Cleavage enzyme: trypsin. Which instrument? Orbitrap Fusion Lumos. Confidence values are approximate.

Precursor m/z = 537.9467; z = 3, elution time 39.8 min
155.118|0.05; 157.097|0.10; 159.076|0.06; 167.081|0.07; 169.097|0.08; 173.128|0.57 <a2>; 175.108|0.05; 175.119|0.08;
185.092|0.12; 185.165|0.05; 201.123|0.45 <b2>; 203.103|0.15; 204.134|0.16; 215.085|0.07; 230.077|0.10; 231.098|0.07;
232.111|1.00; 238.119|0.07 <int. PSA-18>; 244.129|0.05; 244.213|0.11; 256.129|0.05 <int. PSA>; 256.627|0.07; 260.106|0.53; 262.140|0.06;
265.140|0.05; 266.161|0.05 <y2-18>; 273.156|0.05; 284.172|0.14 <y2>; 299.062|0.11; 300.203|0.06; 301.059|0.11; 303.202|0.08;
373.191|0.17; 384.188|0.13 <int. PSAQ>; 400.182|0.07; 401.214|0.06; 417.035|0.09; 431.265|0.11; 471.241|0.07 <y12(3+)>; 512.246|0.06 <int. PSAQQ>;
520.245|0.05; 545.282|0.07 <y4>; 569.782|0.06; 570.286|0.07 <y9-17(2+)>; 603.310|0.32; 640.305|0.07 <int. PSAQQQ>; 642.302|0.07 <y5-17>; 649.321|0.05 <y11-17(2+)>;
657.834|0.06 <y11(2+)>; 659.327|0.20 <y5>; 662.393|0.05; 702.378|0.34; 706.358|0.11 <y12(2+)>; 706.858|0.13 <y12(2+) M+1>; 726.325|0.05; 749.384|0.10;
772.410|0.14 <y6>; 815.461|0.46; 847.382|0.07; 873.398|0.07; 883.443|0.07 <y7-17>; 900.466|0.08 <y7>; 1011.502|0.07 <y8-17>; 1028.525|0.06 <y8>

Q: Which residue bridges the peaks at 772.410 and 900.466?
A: Subtraction gives 128.056, which matches the residue mass of glutamine (Q) (128.059).

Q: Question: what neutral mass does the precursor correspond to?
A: The expression (m/z − 1.00728) × 3 evaluates to 1610.818 Da.

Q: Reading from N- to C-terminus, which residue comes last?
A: Lysine, i.e. K.

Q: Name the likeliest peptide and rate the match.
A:
  VTPSAQQQLNNFHK | 99%
Probably co-isolated: C[Carbamidomethyl]VIVGDGAVGK, 2+, precursor 537.78. Ions: y2 204.134, b2 260.106, y3 303.202, b3 373.191, y7 603.310, y8 702.378, y9 815.461